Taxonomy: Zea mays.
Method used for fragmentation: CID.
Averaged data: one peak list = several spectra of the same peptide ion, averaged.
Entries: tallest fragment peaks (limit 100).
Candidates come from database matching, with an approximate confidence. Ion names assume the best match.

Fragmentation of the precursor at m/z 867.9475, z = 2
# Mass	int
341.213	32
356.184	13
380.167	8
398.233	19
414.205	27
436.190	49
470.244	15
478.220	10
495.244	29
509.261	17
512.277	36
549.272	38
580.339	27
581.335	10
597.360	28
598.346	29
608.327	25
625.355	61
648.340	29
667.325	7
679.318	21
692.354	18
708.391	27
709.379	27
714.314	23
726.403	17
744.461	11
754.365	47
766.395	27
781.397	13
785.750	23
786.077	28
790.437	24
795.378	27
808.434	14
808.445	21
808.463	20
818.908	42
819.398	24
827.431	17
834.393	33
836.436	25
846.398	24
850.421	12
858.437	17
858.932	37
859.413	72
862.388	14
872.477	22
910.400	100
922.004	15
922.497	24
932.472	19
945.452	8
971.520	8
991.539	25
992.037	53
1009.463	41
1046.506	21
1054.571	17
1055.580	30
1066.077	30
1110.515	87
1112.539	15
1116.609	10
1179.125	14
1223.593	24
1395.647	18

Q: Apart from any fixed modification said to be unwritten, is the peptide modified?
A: Yes, it is modified: oxidation on M10 and oxidation on M15.

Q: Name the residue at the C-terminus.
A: Arginine, R.

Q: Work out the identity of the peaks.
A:
y4+ 436.190
y5+ +L 549.272
y6+ +V 648.340
y7+ +M(ox) 795.378
y8+ +D 910.400
y9+ +V 1009.463
y10+ +T 1110.515
y11+ +I 1223.593
y14++ +LGN 754.365
b3+ +VQL 341.213
b4+ +G 398.233
b5+ +N 512.277
b6+ +I 625.355
b7+ +T 726.403
y8-CH4SO+ 846.398
y10-CH4SO+ 1046.506
b5-NH3+ 495.244
b6-NH3+ 608.327
b7-H2O+ 708.391
b7-NH3+ 709.379
b8-NH3+ 808.445
b9-H2O+ 922.497
a6+ 597.360
prec-H2O++ 858.932
prec-NH3++ 859.413

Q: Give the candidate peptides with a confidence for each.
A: VQLGNITVDM(ox)VLGGM(ox)R
Confidence in the match: confident

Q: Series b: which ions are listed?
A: b3, b4, b5, b6 and b7.

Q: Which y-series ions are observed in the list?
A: y4, y5, y6, y7, y8, y9, y10, y11 and y14.